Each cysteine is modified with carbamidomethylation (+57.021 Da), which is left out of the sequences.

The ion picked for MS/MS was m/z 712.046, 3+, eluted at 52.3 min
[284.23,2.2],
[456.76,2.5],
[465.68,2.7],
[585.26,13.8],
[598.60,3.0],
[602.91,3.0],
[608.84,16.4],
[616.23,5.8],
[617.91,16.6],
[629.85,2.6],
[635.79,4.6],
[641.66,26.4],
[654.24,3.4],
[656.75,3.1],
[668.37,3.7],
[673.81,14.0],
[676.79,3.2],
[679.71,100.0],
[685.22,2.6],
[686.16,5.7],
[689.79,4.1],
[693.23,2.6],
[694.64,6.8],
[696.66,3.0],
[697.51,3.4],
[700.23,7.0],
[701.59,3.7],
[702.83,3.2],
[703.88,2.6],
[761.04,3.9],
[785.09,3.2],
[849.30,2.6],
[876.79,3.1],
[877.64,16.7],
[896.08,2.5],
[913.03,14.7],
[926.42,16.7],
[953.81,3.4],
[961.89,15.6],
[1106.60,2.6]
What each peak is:
- b3, 284.23
- y9-H3PO4²⁺, 465.68
- y18-H3PO4³⁺ or y17³⁺, 585.26
- y19-H3PO4³⁺, 608.84
- y18³⁺, 617.91
- y19³⁺, 641.66
- y5, 654.24
- parent-H3PO4³⁺, 679.71
- y15²⁺, 785.09
- y17²⁺, 877.64
- y18²⁺, 926.42
- y19²⁺ or y20-H3PO4²⁺, 961.89
- b12, 1106.60
Potential peptides: {"IVAPGKGILAADESTGS(+79.97)IAKR": "weak, 60%", "IVAPGKGILAADES(+79.97)TGSIAKR": "very weak, 20%", "IVAPGKGILAADEST(+79.97)GSIAKR": "very weak, 5%"}
Measured neutral mass: 2133.116 Da

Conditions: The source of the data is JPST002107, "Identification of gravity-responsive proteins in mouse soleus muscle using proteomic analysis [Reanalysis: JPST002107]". Origin (species): Mus musculus. Proteolysis was carried out with trypsin. Tandem mass spectra were obtained on LTQ Orbitrap Elite by means of CID fragmentation. Expect fragment mass errors of up to 0.5 m/z.